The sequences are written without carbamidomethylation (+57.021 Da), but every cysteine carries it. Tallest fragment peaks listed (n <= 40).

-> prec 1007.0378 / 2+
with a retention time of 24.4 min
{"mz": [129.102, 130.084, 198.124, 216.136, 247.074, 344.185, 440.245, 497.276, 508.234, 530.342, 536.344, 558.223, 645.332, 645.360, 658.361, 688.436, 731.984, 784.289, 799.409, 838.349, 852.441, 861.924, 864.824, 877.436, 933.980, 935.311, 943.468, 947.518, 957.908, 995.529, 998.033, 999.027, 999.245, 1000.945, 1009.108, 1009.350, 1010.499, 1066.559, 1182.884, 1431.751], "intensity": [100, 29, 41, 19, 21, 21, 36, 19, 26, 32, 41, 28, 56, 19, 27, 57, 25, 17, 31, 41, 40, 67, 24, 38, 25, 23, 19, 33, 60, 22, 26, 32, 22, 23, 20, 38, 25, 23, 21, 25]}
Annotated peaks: 536.344 y4; 947.518 y8; 799.409 y14²⁺; 877.436 b16²⁺; 933.980 b17²⁺ +L; 129.102 y1-H2O; 130.084 y1-NH3; 998.033 prec-H2O²⁺
Proposed sequence: LSSKLEISGLPENAYLLK, carrying a calcium ion in place of two protons (+37.947 Da) at an undetermined site
Confidence in the match: low

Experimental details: Protease for the digest: trypsin. Fragment ions were generated by CID.